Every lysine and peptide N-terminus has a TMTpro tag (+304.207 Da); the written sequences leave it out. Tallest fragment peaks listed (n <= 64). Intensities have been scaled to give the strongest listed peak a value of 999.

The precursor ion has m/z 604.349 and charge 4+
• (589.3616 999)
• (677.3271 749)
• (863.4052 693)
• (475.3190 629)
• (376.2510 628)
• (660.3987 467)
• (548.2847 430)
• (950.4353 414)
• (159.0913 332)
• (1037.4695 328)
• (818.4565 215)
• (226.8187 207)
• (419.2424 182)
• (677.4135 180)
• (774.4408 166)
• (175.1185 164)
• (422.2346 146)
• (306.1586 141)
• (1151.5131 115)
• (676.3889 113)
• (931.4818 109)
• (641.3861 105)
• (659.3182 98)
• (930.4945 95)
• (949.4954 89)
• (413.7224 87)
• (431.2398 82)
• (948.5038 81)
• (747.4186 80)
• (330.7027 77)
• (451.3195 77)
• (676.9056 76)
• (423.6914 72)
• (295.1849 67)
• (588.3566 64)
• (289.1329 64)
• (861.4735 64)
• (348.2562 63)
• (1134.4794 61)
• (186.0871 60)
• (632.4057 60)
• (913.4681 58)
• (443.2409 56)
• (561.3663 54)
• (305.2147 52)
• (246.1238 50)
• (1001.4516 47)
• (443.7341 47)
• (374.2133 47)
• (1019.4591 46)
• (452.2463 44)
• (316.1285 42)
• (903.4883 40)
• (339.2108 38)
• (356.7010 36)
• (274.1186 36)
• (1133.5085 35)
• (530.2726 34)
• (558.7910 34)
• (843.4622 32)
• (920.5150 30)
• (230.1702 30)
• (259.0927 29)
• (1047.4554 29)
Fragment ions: 451.32 = y1, 677.41 = y3, 339.21 = y3^2+, 641.39 = y6^2+, 676.91 = y7^2+, 676.39 = b3, 747.42 = b4, 818.46 = b5, 949.50 = b6, 931.48 = b6-18, 305.21 = tag ion
First choice: IEEAAMLAGKDPEK
Confidence: 99%
Modified residues: only the fixed ones
Molecular formula: C88[13C]21H183N19[15N]6O32S
Matched intensity: 11%
Backbone bonds with an ion: 8 of 13
Source protein: Elongation factor G-binding protein C-terminal treble-clef zinc-finger domain-containing protein (Bd3676, Q6MH80)
Protein's organism: Bdellovibrio bacteriovorus
Observed mass: 2413.367 Da
Order taken from the database: I1-E3, G9-D11, P12-E13

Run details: The sample under study is from Bdellovibrio bacteriovorus HD100. Conditions of this sample: strain: HD100 and K-12 MG1655; material: cell pellet; genotype: wild type; medium: Ca/HEPES buffer. The protein sample was treated with trypsin for digestion. Acquisition instrument: Orbitrap Fusion Lumos.